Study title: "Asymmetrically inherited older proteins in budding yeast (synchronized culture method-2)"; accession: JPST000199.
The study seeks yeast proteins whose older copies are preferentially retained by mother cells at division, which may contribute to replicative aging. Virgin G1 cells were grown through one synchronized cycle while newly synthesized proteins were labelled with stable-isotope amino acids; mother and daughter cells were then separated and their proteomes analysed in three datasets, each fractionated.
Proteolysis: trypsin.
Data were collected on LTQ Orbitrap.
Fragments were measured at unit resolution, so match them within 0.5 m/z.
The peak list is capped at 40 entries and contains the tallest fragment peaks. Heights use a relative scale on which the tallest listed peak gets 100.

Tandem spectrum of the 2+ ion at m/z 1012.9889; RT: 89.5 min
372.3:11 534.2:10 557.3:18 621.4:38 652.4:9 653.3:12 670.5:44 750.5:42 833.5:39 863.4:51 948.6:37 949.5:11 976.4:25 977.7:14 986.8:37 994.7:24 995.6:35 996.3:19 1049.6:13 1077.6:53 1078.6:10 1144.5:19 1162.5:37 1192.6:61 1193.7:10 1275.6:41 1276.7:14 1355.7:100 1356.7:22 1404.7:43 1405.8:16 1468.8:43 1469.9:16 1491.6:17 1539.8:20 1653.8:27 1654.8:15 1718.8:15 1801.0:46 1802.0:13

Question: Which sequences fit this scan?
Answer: SHFNALYDTLLESNLC[Carbamidomethyl]K (99%)

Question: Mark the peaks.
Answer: b3 at 372.3, y4 at 534.2, b5 at 557.3, y5 at 621.4, b6-H2O at 652.4, b6-NH3 at 653.3, b6 at 670.5, y6 at 750.5, b7 at 833.5, y7 at 863.4, b8 at 948.6, b8 13C at 949.5, y8 at 976.4, b9 at 1049.6, y9 at 1077.6, y9 13C at 1078.6, b10-H2O at 1144.5, b10 at 1162.5, y10 at 1192.6, y10 13C at 1193.7, b11 at 1275.6, b11 13C at 1276.7, y11 at 1355.7, y11 13C at 1356.7, b12 at 1404.7, b12 13C at 1405.8, y12 at 1468.8, y12 13C at 1469.9, b13 at 1491.6, y13 at 1539.8, y14 at 1653.8, y14 13C at 1654.8, b15 at 1718.8, y15 at 1801.0, y15 13C at 1802.0

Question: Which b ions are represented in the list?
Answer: b3, b5, b6, b7, b8, b9, b10, b11, b12, b13 and b15.

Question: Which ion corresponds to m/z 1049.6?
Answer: The m/z 1049.6 peak is b9, meaning the first 9 residues (SHFNALYDT), charge 1+.

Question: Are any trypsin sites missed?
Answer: None were missed.

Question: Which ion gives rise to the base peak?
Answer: Peak m/z 1355.7 -> y11: the last 11 residues (YDTLLESNLCK), charge 1+.